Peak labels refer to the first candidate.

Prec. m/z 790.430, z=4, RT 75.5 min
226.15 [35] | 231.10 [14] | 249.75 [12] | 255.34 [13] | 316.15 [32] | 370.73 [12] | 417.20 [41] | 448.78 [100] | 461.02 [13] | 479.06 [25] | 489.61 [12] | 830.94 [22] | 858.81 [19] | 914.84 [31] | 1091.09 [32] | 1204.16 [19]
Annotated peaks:
y7++ 448.78
y15++ 830.94
y20++ 1091.09
y24+++ 858.81
y26+++ +PA 914.84
b3+ +SVE 316.15
b4+ +T 417.20
internal-PK 226.15
internal-ET 231.10
Call: SVETPAPAPKPPQVVTTTTTGSDPRVRNVR
How sure: 60%
Could also be: nothing close
Measured neutral mass: 3157.691 Da

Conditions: The study's record names Leishmania tarentolae and Trypanosoma cruzi cruzi. The protease here was trypsin. Mass spectrometer: Q Exactive.